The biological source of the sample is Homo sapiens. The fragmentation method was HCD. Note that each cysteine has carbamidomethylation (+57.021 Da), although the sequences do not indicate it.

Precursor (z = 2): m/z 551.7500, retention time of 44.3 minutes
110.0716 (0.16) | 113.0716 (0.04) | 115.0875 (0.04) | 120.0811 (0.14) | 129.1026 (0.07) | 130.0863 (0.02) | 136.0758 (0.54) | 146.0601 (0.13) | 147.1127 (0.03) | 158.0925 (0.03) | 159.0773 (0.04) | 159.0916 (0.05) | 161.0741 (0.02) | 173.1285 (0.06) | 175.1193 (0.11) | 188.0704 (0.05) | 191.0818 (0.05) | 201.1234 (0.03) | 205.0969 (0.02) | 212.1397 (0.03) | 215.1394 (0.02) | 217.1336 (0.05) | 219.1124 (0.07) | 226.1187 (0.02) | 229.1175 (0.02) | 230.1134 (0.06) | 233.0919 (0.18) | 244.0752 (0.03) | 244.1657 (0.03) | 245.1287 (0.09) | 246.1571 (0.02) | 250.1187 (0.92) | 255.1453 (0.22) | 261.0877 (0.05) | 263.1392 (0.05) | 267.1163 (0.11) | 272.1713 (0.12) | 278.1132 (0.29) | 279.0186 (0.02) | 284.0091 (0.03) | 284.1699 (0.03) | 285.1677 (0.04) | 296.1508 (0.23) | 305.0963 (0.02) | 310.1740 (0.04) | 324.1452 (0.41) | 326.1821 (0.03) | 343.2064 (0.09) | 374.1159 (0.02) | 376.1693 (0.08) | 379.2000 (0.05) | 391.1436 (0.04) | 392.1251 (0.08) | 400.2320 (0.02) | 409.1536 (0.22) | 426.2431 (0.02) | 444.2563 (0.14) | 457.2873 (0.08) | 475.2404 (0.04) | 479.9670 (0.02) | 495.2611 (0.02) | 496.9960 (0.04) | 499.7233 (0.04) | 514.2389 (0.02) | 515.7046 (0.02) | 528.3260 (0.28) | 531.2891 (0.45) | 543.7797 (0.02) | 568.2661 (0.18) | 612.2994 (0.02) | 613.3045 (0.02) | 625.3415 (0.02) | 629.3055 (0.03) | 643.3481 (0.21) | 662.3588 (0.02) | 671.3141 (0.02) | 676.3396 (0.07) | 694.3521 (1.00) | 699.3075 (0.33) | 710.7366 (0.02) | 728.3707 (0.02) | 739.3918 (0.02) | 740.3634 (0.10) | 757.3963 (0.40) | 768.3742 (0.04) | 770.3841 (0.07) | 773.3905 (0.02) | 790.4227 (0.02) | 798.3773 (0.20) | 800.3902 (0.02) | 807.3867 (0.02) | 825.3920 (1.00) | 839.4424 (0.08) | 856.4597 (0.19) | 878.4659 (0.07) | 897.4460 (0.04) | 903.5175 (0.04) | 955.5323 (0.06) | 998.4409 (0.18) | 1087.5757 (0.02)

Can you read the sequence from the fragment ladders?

Precursor at m/z 551.7500 and 2+, hence neutral mass 1101.485 Da.

y series, reading in from the C-terminus, initial value water plus a proton (19.018):
y1 175.1193: +156.1015 = R
y2 272.1713: +97.0520 = P
y3 343.2064: +71.0351 = A
y4 444.2563: +101.0499 = T
y5 531.2891: +87.0328 = S
y6 694.3521: +163.0630 = Y
y7 825.3920: +131.0399 = M
The gap from the last y ion to the whole peptide (MH+) is 277.10, which corresponds to a gap that fits N + Y (order open)

b series, N-terminal end first, starting from the mass of a proton (1.007):
b2 278.1132: +277.1059 = a gap that fits N + Y (order open)
b3 409.1536: +131.0404 = M

The steps fix [277.1059 Da]MYSTAPR, where a mass stands for residues that they leave open.

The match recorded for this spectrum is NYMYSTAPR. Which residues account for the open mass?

277.1059: NY, 277.106 by calculation
Whole peptide: calculated 1101.491 Da, measured 1101.485.

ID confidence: 90%
Fragment ions: 136.08 [Y immonium], 158.09 [y1-NH3], 175.12 [y1], 250.12 [a2], 255.15 [y2-NH3], 261.09 [b2-NH3], 272.17 [y2], 278.11 [b2], 326.18 [y3-NH3], 343.21 [y3], 391.14 [b3-H2O], 392.13 [b3-NH3], 409.15 [b3], 426.24 [y4-H2O], 444.26 [y4], 531.29 [y5], 676.34 [y6-H2O], 694.35 [y6], 807.39 [y7-H2O], 825.39 [y7]